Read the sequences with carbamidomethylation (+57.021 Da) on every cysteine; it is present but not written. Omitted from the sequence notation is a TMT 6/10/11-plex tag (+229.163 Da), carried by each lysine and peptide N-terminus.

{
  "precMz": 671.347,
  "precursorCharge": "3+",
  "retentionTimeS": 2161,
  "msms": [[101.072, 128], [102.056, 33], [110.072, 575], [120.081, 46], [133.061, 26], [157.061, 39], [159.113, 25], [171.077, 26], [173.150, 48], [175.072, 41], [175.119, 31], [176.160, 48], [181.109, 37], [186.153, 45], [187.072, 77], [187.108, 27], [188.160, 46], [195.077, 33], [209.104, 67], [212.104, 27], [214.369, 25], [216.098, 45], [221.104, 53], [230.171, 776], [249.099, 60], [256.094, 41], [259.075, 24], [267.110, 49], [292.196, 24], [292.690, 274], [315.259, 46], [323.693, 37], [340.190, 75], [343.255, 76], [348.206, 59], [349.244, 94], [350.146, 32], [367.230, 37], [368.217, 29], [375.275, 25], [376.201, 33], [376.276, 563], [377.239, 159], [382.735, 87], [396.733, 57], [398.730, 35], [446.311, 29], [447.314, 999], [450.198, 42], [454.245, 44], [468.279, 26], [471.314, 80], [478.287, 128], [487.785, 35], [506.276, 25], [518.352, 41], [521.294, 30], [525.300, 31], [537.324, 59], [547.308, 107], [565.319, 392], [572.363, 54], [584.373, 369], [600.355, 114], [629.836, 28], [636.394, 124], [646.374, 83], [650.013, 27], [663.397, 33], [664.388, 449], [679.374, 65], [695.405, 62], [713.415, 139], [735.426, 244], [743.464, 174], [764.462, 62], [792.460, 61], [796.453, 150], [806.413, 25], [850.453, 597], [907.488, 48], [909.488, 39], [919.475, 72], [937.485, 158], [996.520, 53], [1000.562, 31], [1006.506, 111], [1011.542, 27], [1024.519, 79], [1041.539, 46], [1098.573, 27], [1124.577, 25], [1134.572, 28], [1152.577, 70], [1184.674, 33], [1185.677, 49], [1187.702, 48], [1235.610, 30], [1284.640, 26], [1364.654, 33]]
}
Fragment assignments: immonium Q 101.07; immonium E 102.06; immonium H 110.07; immonium F 120.08; int SS-H2O 157.06; int SV-CO 159.11; int SS 175.07; int HA-CO 181.11; int AD 187.07; int SV 187.11; int HA 209.10; int SQ 216.10; whole tag 230.17; int EH-H2O 249.10; int EH 267.11; y(3)++ 292.69; y(4)-H2O++ 348.21; a(1) 349.24; y(1) 376.28; b(1) 377.24; y(2) 447.31; b(2) 478.29; a(3) 537.32; b(3)-H2O 547.31; b(3) 565.32; y(3) 584.37; a(4) 636.39; b(4)-H2O 646.37; precursor-CH4SO+++ 650.01; b(4) 664.39; y(4)-H2O 695.41; y(4) 713.42; b(5) 735.43; y(5)-CH4SO 796.45; b(6) 850.45; a(7) 909.49; b(7)-H2O 919.48; b(7) 937.49; a(8) 996.52; b(8)-H2O 1006.51; y(7)-CH4SO 1011.54; b(8) 1024.52; y(8)-CH4SO 1098.57; a(9) 1124.58; b(9)-H2O 1134.57; b(9) 1152.58; b(10)-CH4SO 1235.61; y(10)-CH4SO 1284.64; b(11)-CH4SO 1364.65
Top hit: FTSVADSSQM(+15.99)EHAK
Conf.: near certain
Bond coverage: 13 of 13; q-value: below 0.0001; Protein: Nebulin-related-anchoring protein (Nrap, Q80XB4); Location: 724-737; Protein's organism: Mus musculus; Neutral mass: 2011.019 Da; Order not fixed by the main ion series: none

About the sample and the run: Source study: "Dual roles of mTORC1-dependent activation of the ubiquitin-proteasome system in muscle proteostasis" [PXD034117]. Source organism: Mus musculus. Experimental condition: material: skeletal muscle. The proteins underwent trypsin digestion. Recorded on Q Exactive HF.